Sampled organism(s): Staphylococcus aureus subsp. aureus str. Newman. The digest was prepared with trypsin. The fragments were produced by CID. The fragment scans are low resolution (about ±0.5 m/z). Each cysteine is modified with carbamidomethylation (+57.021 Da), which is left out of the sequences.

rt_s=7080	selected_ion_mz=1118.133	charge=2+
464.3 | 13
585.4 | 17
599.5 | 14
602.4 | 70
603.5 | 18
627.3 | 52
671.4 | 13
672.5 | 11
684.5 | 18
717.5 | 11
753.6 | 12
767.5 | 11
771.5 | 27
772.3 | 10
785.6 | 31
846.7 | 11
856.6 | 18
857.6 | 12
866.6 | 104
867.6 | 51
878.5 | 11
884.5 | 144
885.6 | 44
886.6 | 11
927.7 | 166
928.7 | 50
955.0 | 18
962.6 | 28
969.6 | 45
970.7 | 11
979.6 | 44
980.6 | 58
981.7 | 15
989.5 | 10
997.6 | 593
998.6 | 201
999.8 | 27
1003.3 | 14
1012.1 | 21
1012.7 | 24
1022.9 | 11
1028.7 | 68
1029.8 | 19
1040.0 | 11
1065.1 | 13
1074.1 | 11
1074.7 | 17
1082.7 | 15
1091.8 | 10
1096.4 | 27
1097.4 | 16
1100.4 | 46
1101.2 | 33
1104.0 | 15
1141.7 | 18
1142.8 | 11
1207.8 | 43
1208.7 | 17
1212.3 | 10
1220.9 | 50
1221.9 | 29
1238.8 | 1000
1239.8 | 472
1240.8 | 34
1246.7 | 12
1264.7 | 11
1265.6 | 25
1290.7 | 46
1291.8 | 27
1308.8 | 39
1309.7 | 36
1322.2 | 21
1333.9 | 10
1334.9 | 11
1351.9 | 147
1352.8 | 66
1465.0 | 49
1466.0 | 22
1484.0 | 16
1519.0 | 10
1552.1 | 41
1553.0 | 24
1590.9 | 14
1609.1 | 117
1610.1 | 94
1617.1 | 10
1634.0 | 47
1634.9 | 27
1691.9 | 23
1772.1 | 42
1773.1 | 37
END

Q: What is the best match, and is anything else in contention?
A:
1. VINHYGSLIPLTPLDNSLLR	99%

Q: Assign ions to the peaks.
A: 602.4 -> y5, 603.5 -> y5 isotope, 627.3 -> b5, 771.5 -> b7, 772.3 -> b7 isotope, 866.6 -> b8-H2O, 884.5 -> b8, 885.6 -> b8 isotope, 927.7 -> y8, 928.7 -> y8 isotope, 969.6 -> a9, 979.6 -> b9-H2O, 980.6 -> b9-NH3, 981.7 -> b9-NH3 isotope, 997.6 -> b9, 998.6 -> b9 isotope, 1012.1 -> y18^2, 1028.7 -> y9, 1029.8 -> y9 isotope, 1207.8 -> b11, 1208.7 -> b11 isotope, 1220.9 -> y11-H2O, 1221.9 -> y11-H2O isotope, 1238.8 -> y11, 1239.8 -> y11 isotope, 1290.7 -> b12-H2O, 1308.8 -> b12, 1309.7 -> b12 isotope, 1351.9 -> y12, 1352.8 -> y12 isotope, 1465.0 -> y13, 1466.0 -> y13 isotope, 1552.1 -> y14, 1553.0 -> y14 isotope, 1609.1 -> y15, 1610.1 -> y15 isotope, 1634.0 -> b15, 1634.9 -> b15 isotope, 1772.1 -> y16, 1773.1 -> y16 isotope

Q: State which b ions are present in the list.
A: b5, b7, b8, b9, b11, b12 and b15.